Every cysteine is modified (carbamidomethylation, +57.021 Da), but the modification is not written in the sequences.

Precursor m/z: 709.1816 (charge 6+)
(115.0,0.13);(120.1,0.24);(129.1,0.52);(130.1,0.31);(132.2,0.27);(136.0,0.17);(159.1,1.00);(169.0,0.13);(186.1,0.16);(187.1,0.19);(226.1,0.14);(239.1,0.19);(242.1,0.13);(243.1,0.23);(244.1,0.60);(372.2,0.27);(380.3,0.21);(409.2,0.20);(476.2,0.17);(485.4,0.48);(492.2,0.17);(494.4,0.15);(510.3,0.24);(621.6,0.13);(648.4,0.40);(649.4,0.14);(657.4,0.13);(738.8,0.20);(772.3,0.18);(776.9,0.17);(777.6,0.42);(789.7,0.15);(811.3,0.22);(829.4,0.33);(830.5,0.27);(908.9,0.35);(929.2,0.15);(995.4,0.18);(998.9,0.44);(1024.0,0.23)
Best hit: HTVATFDGWGGQGGGVEIDYRPVHDYTLTDDIEYIKPK (confidence 0.90)
Mods: none
Monoisotopic mass: 4249.0393 Da
Error: +1.6 ppm
Share of listed intensity explained: 68%
Backbone bonds with an ion: 14 of 37
Identified fragments:
ion	m/z
imm(F)	120.1
y1-H2O	129.1
imm(Y)	136.0
imm(W)	159.1
y2-H2O	226.1
b2	239.1
y4^2	243.1
y2	244.1
y3	372.2
b4	409.2
y4	485.4
b5-H2O	492.2
b5	510.3
y5	648.4
y5 isotope	649.4
b6	657.4
b7	772.3
y19^3	789.7
b8-H2O	811.3
b8	829.4
y22^3	908.9
y26^3	998.9
y17^2	1024.0

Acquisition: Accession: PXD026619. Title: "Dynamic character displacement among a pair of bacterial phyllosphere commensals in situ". The study covers Rhizobium sp. Leaf68 and Sphingomonas sp. Leaf257. enzyme=trypsin. How were the spectra acquired? On Orbitrap Fusion, using HCD. Low-resolution MS/MS; allow 0.5 m/z on fragment masses.